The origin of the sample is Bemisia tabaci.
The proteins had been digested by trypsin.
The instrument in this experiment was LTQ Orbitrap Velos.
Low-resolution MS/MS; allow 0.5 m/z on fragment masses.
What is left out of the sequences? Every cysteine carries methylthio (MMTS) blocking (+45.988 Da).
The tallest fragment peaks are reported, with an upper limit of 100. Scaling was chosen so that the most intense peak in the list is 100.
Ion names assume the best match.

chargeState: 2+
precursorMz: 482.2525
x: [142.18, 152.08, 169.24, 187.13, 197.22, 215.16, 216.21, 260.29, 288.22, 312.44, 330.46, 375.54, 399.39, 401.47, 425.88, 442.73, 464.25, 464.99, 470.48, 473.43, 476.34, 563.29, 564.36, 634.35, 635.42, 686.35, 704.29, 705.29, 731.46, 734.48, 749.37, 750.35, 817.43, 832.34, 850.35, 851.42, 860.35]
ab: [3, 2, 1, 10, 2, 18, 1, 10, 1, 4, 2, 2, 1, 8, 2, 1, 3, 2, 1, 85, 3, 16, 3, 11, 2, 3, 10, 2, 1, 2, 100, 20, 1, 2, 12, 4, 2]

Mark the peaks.
749.37 y7; 473.43 precursor-H2O 2+; 750.35 y7 M+1; 215.16 b2; 563.29 y5; 850.35 y8; 634.35 y6; 187.13 a2; 260.29 y2; 704.29 b7; 851.42 y8 M+1; 564.36 y5 M+1; 686.35 b7-H2O; 476.34 y4; 635.42 y6 M+1; 425.88 y8 2+; 705.29 b7 M+1; 817.43 b8

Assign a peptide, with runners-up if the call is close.
LTDASTDLK - 99%

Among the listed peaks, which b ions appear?
b2, b7 and b8.